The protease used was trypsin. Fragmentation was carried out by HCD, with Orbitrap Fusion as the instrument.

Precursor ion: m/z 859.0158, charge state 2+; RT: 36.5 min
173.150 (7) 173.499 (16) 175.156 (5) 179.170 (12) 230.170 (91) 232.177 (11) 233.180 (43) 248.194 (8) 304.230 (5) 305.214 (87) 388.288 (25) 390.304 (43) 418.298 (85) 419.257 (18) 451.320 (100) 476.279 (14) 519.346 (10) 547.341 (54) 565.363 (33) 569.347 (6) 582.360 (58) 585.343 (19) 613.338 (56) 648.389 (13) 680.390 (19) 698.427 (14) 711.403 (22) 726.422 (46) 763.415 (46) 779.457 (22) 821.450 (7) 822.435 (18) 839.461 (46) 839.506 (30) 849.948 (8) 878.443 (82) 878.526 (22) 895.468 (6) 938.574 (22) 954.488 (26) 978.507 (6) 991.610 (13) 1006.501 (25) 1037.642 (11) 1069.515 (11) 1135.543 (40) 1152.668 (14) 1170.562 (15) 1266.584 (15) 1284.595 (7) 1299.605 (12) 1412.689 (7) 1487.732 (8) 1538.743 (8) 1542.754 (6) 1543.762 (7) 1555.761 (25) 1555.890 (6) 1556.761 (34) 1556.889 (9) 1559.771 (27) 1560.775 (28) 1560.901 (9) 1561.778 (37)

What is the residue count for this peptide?
10 amino acid residues.

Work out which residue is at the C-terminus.
Lysine [K].

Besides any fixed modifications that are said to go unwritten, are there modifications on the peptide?
Yes: a TMTpro tag on the N-terminus and a TMTpro tag on K10.

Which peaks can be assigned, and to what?
y1 +K(+304.21) = 451.32 | y2 +N = 565.36 | y3 +D = 680.39 | y4 +V = 779.46 | y5 +V = 878.53 | y6 +I = 991.61 | b1 +(+304.21)-N = 419.26 | b2 +G = 476.28 | b3 +H = 613.34 | b4 +I = 726.42 | b5 +I = 839.51 | b6 +V = 938.57 | b7 +V = 1037.64 | b8 +D = 1152.67 | a3 = 585.34 | a4 = 698.43 | cleaved tag = 305.21

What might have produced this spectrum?
(+304.21)-NGHIIVVDNK(+304.21)
Certainty: 0.99
Likely co-fragmented peptide: (+304.21)-LETDDQEMK(+304.21) (2+, m/z 858.95): b2 = 547.34 | y2 = 582.36 | b3 = 648.39 | y3 = 711.40 | b4 = 763.42 | y4 = 839.46 | b5 = 878.44 | y5 = 954.49 | b6 = 1006.50 | y6 = 1069.52 | b7 = 1135.54 | y7 = 1170.56 | b8 = 1266.58 | y8 = 1299.61